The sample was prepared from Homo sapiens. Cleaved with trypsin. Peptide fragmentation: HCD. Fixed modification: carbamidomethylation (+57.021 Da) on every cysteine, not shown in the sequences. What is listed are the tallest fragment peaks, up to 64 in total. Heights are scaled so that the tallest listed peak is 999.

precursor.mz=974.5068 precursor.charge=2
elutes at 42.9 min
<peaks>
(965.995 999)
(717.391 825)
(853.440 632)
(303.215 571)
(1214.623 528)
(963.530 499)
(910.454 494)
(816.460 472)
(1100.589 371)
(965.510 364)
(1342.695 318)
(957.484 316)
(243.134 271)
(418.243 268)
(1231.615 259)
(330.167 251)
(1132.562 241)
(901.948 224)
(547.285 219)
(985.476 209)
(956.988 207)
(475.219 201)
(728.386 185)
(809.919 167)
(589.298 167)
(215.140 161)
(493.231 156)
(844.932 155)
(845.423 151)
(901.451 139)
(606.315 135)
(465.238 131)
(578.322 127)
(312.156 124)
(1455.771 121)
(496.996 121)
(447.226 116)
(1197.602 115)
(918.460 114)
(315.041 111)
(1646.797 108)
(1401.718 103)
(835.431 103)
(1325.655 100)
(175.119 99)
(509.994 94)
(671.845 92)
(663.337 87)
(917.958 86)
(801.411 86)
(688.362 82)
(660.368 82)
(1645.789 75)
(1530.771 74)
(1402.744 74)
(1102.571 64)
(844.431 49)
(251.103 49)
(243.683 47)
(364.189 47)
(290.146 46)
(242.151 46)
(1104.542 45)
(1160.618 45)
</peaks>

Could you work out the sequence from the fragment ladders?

The precursor ion (m/z 974.5068, charge 2+) has a neutral mass of 1946.999 Da.

y fragments, read from the C-terminus, starting with one water and one proton (19.018):
y2 303.215: +284.197 = possibly K + R
y3 418.243: +115.028 = D
y4 547.285: +129.042 = E
y5 660.368: +113.083 = L/I
y6 717.391: +57.023 = G
y7 816.460: +99.069 = V
y8 963.530: +147.070 = F
y9 1100.589: +137.059 = H
y10 1214.623: +114.034 = N
y11 1342.695: +128.072 = Q
y12 1455.771: +113.076 = L/I
From: last y ion; to: whole peptide (MH+); difference: 492.24 = an unassigned stretch

b series | from N-terminus | start H+ (1.007):
b2 243.134: +242.127 = possibly E + L/I, or K + N
b3 330.167: +87.033 = S
b4 493.231: +163.064 = Y
b5 606.315: +113.084 = L/I
b ion 985.476: +379.161 = an unassigned stretch
b ion 1231.615: +246.139 = possibly F + V
b ion 1401.718: +170.103 = possibly A + V, or G + L/I
b ion 1530.771: +129.053 = E
b ion 1645.789: +115.018 = D
Spacing between the final b ion and MH+ minus water: 284.21 = possibly K + R

The steps fix [242.127 Da]SYLQNHFVGLED[284.197 Da], where a mass stands for residues that they leave open. Read L as L or I.

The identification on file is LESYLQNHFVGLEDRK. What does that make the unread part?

The gap of 242.127 is LE, calculated 242.127.
The gap of 284.197 is RK, calculated 284.196.
Whole peptide: calculated 1946.985 Da, measured 1946.999.

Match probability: 0.99
Marked peaks: 303.215 y2, 418.243 y3, 547.285 y4, 660.368 y5, 717.391 y6, 816.460 y7, 963.530 y8, 1100.589 y9, 1214.623 y10, 1342.695 y11, 671.845 y11++, 1455.771 y12, 728.386 y12++, 809.919 y13++, 853.440 y14++, 917.958 y15++, 243.134 b2, 330.167 b3, 493.231 b4, 606.315 b5, 985.476 b8, 1231.615 b10, 1401.718 b12, 1530.771 b13, 1645.789 b14, 901.451 b15++, 1197.602 y10-NH3, 1325.655 y11-NH3, 663.337 y11-NH3++, 801.411 y13-NH3++, 844.431 y14-H2O++, 844.932 y14-NH3++, 312.156 b3-H2O, 475.219 b4-H2O, 215.140 a2, 465.238 a4, 578.322 a5, 957.484 a8, 965.995 p-NH3++, 242.151 internal LQ, 251.103 internal SY, 364.189 internal SYL, 901.948 b15++ M+1, 918.460 y15++ M+1, 1646.797 b14 M+1